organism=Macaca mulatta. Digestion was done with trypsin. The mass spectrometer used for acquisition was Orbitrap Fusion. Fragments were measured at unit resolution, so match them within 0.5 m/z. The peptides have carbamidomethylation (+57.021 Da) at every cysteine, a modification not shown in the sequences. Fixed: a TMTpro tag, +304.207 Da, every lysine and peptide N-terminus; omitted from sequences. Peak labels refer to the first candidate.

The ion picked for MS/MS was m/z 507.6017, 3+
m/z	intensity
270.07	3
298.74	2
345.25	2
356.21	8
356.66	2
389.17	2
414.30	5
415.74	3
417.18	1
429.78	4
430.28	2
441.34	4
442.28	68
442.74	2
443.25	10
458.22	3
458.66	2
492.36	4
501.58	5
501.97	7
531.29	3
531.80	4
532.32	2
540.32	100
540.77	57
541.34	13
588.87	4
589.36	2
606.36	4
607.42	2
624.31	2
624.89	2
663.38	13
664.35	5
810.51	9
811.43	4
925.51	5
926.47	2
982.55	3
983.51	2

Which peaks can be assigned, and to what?
345.25: y3 | 356.21: b4++ | 414.30: a1 | 429.78: b5++ | 442.28: b1 | 458.22: b6++ | 492.36: y4 | 531.29: y10-H2O++ | 540.32: y10++ | 588.87: b8++ | 606.36: y5 | 607.42: y5 isotope | 624.31: b9++ | 663.38: y6 | 664.35: y6 isotope | 810.51: y7 | 811.43: y7 isotope | 925.51: y8 | 926.47: y8 isotope | 982.55: y9 | 983.51: y9 isotope

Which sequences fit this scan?
  HPGDFGNFAVR (prob. 99%)

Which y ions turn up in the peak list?
y3, y4, y5, y6, y7, y8, y9 and y10.

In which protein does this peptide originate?
Superoxide dismutase [Cu-Zn] (SOD3, H9FYU6), residues 142 to 152.

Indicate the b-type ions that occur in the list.
b1, b4, b5, b6, b8 and b9.

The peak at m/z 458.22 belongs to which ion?
The peak at m/z 458.22 comes from b6++, that is, the first 6 residues (HPGDFG), charge 2+.